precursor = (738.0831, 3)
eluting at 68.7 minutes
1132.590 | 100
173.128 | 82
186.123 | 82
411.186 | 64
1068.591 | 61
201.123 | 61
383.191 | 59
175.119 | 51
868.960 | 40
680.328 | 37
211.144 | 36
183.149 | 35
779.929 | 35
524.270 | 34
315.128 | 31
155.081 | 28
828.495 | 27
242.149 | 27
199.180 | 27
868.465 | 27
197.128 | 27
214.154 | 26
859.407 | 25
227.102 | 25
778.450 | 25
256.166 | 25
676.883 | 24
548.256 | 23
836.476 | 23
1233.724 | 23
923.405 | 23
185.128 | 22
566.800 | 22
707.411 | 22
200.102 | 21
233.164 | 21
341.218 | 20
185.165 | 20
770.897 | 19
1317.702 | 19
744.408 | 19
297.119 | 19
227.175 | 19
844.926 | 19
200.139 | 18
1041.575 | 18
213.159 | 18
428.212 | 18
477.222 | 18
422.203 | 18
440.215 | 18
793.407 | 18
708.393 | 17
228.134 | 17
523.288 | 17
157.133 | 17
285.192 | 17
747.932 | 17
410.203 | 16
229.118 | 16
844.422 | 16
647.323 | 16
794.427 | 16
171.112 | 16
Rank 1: QADILIAAVGKPELITGDM(ox)IK
P(correct): 99%
Mods: oxidation on M19; Mass error: +4.1 ppm; Backbone bonds with an ion: 10 of 20; Source protein: Bifunctional protein FolD (folD, Q2RIB4); Location: 201-221; Protein's organism: Moorella thermoacetica; Measured neutral mass: 2211.227 Da; Order not shown by the fragments: Q1-A2, A8-V9, G10-K11, P12-L14, T16-K21
Ion assignments: 200.102 is b2 | 228.134 is internal AVG | 242.149 is internal AAV | 256.166 is internal IAA | 285.192 is internal VGK | 297.119 is b3-18 | 315.128 is b3 | 410.203 is b4-18 | 411.186 is b4-17 | 428.212 is b4 | 523.288 is b5-18 | 524.270 is b5-17 | 566.800 is y10^2 | 680.328 is y6 | 707.411 is b7-18 | 708.393 is b7-17 | 744.408 is y14^2 | 747.932 is y15-64^2 | 778.450 is b8-18 | 779.929 is y15^2 | 793.407 is y7 | 836.476 is y16^2 | 1068.591 is y10-64 | 1132.590 is y10 | 1317.702 is y12

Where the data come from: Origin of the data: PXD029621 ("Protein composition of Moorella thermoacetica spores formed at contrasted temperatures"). The material is from Moorella thermoacetica ATCC 39073. The sample: strain: ATCC 39073; material: spores; treatment: sporulation at 55 °C; medium: meat liver agar; extract: total spore protein extract. Enzyme: trypsin. Fragmentation: HCD; instrument: Exactive Plus.